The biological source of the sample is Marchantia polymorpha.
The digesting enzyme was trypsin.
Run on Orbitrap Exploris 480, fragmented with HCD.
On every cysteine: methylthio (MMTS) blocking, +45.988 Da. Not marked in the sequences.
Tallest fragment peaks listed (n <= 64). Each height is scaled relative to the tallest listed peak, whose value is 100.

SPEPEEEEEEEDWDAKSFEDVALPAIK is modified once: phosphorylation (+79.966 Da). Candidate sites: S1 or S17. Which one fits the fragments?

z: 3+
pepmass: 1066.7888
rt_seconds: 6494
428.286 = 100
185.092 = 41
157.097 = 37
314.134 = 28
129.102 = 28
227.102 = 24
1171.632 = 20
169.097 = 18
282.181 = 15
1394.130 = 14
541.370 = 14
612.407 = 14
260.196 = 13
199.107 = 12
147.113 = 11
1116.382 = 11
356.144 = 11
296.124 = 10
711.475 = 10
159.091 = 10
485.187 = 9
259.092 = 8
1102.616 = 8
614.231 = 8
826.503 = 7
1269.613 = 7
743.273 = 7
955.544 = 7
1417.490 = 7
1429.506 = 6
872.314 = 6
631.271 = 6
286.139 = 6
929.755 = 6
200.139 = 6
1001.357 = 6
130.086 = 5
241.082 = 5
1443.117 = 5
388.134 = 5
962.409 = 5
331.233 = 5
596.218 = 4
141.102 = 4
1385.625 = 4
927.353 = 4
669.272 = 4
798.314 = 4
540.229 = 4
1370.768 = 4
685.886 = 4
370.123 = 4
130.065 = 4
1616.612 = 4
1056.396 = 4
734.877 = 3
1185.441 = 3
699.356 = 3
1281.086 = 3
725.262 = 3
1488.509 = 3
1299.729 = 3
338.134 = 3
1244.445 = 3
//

The evidence from b2 at 185.092, b3 at 314.134 and y11 at 1269.613 fits S17 and not S1. Modified at S17: SPEPEEEEEEEDWDAKS[Phospho]FEDVALPAIK.

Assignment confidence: firm
Peak assignments: y1 (147.113), y2 (260.196), y3 (331.233), y4 (428.286), y5 (541.370), y6 (612.407), y7 (711.475), y8 (826.503), y9 (955.544), y10 (1102.616), y11 (1269.613), y12²⁺ (699.356), y13²⁺ (734.877), y24²⁺ (1443.117), y24³⁺ (962.409), b2 (185.092), b3 (314.134), b5 (540.229), b6 (669.272), b7 (798.314), b8 (927.353), b9 (1056.396), b10 (1185.441), b12 (1429.506), b20²⁺ (1244.445), y1-H2O (129.102), y1-NH3 (130.086), y11-H3PO4 (1171.632), y12-H3PO4 (1299.729), y13-H3PO4 (1370.768), y13-H3PO4²⁺ (685.886), y22-H3PO4²⁺ (1281.086), y24-H3PO4²⁺ (1394.130), b3-H2O (296.124), a2 (157.097), a3 (286.139), internal-PA-CO (141.102), internal-PA (169.097), internal-PE-CO (199.107), internal-AK (200.139), internal-PE (227.102), internal-EE-H2O (241.082), internal-EE (259.092), internal-ALP (282.181), internal-EPE-H2O (338.134), internal-EPE (356.144), internal-EEE-H2O (370.123), internal-EEE (388.134), internal-EPEE (485.187), internal-PEEEE (614.231), internal-PEEEEE (743.273), imm(W) (159.091)